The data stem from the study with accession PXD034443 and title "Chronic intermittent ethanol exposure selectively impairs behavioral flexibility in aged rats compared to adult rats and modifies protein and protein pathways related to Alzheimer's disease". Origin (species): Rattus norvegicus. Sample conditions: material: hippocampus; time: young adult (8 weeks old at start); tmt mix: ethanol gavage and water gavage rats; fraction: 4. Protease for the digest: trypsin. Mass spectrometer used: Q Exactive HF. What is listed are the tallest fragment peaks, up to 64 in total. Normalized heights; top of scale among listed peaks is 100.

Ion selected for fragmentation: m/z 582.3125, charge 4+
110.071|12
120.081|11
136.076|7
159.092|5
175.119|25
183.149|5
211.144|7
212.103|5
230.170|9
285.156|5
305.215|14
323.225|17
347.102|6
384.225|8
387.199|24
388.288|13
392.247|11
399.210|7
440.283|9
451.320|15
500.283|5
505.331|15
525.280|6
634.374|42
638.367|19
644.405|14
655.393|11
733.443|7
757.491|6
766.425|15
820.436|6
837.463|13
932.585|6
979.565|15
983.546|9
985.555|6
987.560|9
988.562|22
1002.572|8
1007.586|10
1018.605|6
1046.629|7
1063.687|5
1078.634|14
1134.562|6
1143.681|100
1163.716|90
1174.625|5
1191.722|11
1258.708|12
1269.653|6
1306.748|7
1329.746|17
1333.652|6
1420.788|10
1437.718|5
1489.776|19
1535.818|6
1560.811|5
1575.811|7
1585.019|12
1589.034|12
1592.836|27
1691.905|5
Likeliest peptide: LPLWQQAC(+57.02)ADPNK(+304.21)IPDR, near certain
Chemical formula: C97[13C]7H165N27[15N]2O29S | Precursor error: -0.7 ppm | Matched intensity: 39% | Bonds covered: 12 of 16 | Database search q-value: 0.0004 | Neutral mass: 2325.221 Da
What each peak is: y1 at 175.119 | y3 at 387.199 | y4 at 500.283 | y5 at 932.585 | y6 at 1046.629 | y7 at 1143.681 | y8 at 1258.708 | y9 at 1329.746 | y10 at 1489.776 | y11 at 1560.811 | b2 at 211.144 | b5 at 638.367 | b6 at 766.425 | b7 at 837.463 | b7-NH3 at 820.436 | a2 at 183.149 | int. C(+57.02)AD at 347.102 | int. PLWQ at 525.280 | int. PNK(+304.21) at 644.405 | int. PNK(+304.21)I at 757.491 | imm(W) at 159.092 | cleaved tag at 305.215